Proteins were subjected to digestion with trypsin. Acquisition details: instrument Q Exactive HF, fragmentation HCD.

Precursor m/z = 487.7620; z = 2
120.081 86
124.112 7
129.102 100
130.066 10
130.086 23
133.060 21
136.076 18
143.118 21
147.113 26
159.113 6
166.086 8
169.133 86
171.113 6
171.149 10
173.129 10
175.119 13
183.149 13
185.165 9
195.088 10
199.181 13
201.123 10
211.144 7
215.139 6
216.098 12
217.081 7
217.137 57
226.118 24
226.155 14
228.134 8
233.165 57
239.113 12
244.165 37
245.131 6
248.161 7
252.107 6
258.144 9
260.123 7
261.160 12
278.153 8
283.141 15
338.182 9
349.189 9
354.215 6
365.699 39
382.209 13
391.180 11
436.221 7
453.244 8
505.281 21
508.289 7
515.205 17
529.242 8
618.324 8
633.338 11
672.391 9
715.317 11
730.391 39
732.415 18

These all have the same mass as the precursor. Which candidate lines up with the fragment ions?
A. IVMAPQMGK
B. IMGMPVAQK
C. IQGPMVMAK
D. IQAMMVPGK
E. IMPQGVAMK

Candidate E.

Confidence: 99%
Fragment annotation:
| m/z | ion |
|---|---|
| 129.102 | y1-H2O+ |
| 217.137 | a2+ |
| 730.391 | y7+ |
| 365.699 | y7++ |
| 147.113 | y1+ |
| 130.086 | y1-NH3+ |
| 505.281 | y5+ |
| 283.141 | int PQG |
| 382.209 | int PQGV |
| 633.338 | y6+ |
| 349.189 | y3+ |
| 228.134 | int GVA |
| 278.153 | y2+ |
| 453.244 | int PQGVA |
| 245.131 | b2+ |